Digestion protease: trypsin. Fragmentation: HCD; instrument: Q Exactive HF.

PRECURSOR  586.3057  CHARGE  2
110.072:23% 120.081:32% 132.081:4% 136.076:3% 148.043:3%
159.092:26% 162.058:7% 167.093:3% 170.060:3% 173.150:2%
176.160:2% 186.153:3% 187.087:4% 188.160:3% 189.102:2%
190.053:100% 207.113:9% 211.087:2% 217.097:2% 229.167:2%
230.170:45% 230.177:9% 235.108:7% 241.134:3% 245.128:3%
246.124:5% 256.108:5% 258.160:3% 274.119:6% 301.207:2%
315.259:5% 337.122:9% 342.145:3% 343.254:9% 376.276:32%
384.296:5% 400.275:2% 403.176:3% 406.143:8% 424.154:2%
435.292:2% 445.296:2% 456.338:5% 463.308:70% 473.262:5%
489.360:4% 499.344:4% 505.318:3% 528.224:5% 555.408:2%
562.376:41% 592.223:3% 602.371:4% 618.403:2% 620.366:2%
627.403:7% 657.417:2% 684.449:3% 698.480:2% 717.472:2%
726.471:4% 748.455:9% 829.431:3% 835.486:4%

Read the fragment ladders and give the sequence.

Since the precursor at m/z 586.3057 has charge 2+, its neutral mass is 1170.597 Da.

Starting from water plus a proton (19.018), the y series reads from the C-terminus:
y1 376.276: +357.258 = K(+229.16)
y2 463.308: +87.032 = S
y3 562.376: +99.068 = V
y4 748.455: +186.079 = W
y5 835.486: +87.031 = S
Gap from the last y ion to MH+: 336.12 = residues left unassigned

With a proton (1.007) as the starting point, the b ladder from the N-terminus reads:
b1 190.053: +189.046 = M(+15.99) with the terminal +42.01
b2 337.122: +147.069 = F
b3 424.154: +87.032 = S

This spectrum was matched to (ac)-M(ox)FSWVSK(tmt), which has a computed mass of 1170.595 Da.

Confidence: 0.99
Ion assignments: {"120.081": "imm(F)", "159.092": "imm(W)", "162.058": "a1", "190.053": "b1", "207.113": "internal-FS-28", "217.097": "internal-FS-18", "230.170": "tag ion", "235.108": "internal-FS", "246.124": "internal-SW-28", "256.108": "internal-SW-18", "274.119": "internal-SW", "337.122": "b2", "376.276": "y1", "406.143": "b3-18", "424.154": "b3", "445.296": "y2-18", "463.308": "y2", "562.376": "y3", "592.223": "b4-18", "748.455": "y4", "835.486": "y5"}